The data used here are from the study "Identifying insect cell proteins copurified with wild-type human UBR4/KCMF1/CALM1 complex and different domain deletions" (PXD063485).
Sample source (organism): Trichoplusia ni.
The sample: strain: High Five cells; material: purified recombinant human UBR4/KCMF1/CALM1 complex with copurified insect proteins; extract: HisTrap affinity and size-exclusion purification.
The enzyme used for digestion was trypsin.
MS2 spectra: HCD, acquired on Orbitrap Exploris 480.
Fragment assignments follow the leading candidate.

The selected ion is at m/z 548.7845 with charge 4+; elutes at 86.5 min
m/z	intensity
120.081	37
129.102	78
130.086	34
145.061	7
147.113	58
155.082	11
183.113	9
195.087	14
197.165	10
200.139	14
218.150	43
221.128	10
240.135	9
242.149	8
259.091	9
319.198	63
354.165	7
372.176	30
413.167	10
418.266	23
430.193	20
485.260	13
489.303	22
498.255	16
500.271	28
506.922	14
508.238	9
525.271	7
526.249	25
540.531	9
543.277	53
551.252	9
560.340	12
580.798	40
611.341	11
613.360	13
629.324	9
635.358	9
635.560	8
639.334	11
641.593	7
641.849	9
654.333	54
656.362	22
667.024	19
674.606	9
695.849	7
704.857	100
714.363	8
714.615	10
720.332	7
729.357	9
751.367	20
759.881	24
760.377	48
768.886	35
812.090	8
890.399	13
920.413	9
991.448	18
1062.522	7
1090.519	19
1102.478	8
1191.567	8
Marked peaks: 147.11 y1 | 218.15 y2 | 319.20 y3 | 418.27 y4 | 489.30 y5 | 560.34 y6 | 580.80 y11^2+ | 654.33 y12^2+ | 704.86 y13^2+ | 768.89 y14^2+ | 430.19 b3 | 543.28 b4 | 656.36 b5 | 129.10 y1-H2O | 130.09 y1-NH3 | 200.14 y2-H2O | 695.85 y13-H2O^2+ | 759.88 y14-H2O^2+ | 760.38 y14-NH3^2+ | 413.17 b3-NH3 | 525.27 b4-H2O | 526.25 b4-NH3 | 639.33 b5-NH3 | 242.15 int. LQ | 259.09 int. EE | 354.17 int. EEL-H2O | 372.18 int. EEL | 485.26 int. EELL | 120.08 imm(F)
Match: (carb)-KEELLQTFAREDEAAVTAK
Match confidence: fairly high, 85%
Theoretical neutral mass: 2191.1121 Da
Matched intensity: 70%
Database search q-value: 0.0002
Order not shown by the fragments: K1-E3, A9-E13